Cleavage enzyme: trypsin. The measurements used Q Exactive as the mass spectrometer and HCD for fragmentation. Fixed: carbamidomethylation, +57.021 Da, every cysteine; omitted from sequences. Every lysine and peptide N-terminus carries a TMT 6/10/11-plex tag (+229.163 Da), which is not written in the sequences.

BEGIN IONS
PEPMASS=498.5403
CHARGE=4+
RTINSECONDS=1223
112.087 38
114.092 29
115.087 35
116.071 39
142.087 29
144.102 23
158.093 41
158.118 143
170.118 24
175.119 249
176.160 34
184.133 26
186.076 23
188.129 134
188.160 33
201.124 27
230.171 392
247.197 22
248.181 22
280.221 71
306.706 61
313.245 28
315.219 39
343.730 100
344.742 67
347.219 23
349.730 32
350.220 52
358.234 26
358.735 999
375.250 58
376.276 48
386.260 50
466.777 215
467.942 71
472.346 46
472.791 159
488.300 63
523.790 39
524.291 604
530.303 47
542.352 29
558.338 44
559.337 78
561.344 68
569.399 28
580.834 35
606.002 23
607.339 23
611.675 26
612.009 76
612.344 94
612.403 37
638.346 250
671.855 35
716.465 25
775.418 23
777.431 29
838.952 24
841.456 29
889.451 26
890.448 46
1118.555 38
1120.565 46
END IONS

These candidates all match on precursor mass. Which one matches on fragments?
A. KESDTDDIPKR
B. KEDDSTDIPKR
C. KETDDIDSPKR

C: KETDDIDSPKR.

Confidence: near certain
Marked peaks: [(112.087, "imm(R-NH3)"), (158.093, "y1-NH3"), (175.119, "y1"), (230.171, "intact tag"), (306.706, "y3-NH3^2"), (315.219, "y3^2"), (358.735, "b2^2"), (466.777, "b4^2"), (472.791, "y6^2"), (524.291, "b5^2"), (530.303, "y7^2"), (542.352, "int(SPK)"), (580.834, "b6^2"), (612.403, "y3-NH3"), (638.346, "b7^2"), (716.465, "b2")]